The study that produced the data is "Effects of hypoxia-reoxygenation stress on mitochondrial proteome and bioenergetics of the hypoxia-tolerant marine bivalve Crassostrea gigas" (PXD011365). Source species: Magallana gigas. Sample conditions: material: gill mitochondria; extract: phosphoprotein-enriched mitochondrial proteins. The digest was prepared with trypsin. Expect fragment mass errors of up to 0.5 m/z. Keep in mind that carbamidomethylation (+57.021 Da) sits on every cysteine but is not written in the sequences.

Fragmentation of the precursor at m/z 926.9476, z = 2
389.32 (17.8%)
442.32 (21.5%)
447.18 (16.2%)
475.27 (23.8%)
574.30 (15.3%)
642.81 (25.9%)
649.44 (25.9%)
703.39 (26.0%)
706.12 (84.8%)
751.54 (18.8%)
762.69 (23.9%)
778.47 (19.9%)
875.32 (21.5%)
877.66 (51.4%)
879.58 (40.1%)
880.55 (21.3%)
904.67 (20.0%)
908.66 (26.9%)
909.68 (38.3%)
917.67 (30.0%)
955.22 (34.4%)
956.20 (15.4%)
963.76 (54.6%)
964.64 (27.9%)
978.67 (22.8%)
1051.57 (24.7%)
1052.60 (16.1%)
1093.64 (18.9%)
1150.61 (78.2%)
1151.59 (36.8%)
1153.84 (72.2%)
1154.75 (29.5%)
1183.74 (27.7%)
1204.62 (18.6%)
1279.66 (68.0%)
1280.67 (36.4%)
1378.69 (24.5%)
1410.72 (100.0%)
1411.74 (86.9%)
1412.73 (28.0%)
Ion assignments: 389.32 is y3; 447.18 is a4; 475.27 is b4; 574.30 is b5; 649.44 is y5; 703.39 is b6; 778.47 is y6; 875.32 is b8; 877.66 is y15++; 879.58 is y7; 880.55 is y7 iso1; 978.67 is y8; 1093.64 is y9; 1150.61 is y10; 1151.59 is y10 iso1; 1204.62 is b11; 1279.66 is y11; 1280.67 is y11 iso1; 1378.69 is y12
Rank 1: VPDYVEGDVTEFINQK - 0.99
Modifications: none
Molecular formula: C83H125N19O29
Monoisotopic mass: 1851.8891 Da
Explained intensity: 42%
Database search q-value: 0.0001
Precursor neutral mass: 1851.881 Da
Order not shown by the fragments: P2-Y4, F12-I13, N14-K16